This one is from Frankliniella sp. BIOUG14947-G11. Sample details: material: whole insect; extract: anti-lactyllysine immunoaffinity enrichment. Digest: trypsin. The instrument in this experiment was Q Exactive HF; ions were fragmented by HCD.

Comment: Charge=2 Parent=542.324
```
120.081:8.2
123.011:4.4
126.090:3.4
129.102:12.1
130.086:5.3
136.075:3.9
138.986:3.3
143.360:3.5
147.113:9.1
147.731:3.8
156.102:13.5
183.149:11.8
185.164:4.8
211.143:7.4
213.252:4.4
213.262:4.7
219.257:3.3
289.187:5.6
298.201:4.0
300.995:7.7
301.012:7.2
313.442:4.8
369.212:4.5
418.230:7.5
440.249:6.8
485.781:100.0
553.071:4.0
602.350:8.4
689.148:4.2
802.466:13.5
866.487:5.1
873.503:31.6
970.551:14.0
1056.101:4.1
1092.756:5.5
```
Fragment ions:
- 147.113: y1 +K
- 289.187: y3 +AA
- 418.230: y4 +E
- 602.350: y6 +AI
- 802.466: y7 +K[Lactyl]
- 873.503: y8 +A
- 970.551: y9 +P
- 485.781: y9++
- 211.143: b2 +LP
- 866.487: b8
- 129.102: y1-H2O
- 130.086: y1-NH3
- 183.149: a2
- 369.212: int. PAK[Lactyl]
- 440.249: int. PAK[Lactyl]A
Peptide call: LPAK[Lactyl]AIEAAK
P(correct): 0.90
Close rivals: -
Elemental formula: C49H86N12O15
Calculated mass: 1082.6336 Da
Matched intensity: 70%
Neutral mass: 1082.633 Da
Order not shown by the fragments: A5-I6